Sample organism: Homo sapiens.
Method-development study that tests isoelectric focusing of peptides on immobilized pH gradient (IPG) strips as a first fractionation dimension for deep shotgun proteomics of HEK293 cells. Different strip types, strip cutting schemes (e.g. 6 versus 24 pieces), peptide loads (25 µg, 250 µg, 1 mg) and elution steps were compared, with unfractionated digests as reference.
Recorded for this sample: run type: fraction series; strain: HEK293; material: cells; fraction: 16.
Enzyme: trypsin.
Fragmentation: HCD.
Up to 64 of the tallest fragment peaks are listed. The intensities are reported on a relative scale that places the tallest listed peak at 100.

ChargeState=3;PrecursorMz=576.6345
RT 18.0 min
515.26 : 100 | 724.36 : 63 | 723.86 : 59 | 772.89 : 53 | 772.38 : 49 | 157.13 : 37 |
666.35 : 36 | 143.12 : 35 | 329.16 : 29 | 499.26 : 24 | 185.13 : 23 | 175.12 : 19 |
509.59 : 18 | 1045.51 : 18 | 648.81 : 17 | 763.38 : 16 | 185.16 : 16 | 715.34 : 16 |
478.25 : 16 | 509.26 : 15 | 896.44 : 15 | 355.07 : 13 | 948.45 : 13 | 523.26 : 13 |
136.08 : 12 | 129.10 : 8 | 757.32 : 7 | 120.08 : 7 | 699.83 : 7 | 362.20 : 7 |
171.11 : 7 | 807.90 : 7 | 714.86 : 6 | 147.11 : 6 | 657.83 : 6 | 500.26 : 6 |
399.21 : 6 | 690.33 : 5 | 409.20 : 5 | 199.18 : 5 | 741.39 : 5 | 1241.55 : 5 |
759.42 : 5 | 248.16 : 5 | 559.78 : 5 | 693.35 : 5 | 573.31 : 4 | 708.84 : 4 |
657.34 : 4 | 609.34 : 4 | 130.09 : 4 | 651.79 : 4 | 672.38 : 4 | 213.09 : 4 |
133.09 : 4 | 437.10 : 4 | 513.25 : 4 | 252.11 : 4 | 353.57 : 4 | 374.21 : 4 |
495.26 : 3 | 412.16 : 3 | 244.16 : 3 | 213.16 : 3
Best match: IAPN[Deamidated]GRPFFIDHNTK
Est. probability: 99%
Not ruled out: -
Mods: deamidation on N4 | Molecular formula: C79H118N22O22 | Cleavages seen: 9 of 14 | From protein: E3 ubiquitin-protein ligase NEDD4-like (NEDD4L, Q96PU5) | Protein's organism: Homo sapiens | Order taken from the database: G5-R6, P7-D11
Assignments:
515.26 → y13^3
724.36 → y12^2+i
723.86 → y12^2
772.89 → y13^2+i
772.38 → y13^2
157.13 → a2
666.35 → y11^2
329.16 → int(N[Deamidated]GR)
499.26 → y4
185.13 → b2
763.38 → y13-H2O^2
715.34 → y12-NH3^2
523.26 → int(FFID)
129.10 → y1-H2O
120.08 → Imm-F
362.20 → y3
807.90 → y14^2
714.86 → y12-H2O^2
147.11 → y1
657.83 → y11-NH3^2
248.16 → y2
559.78 → y9^2
657.34 → y11-H2O^2
130.09 → y1-NH3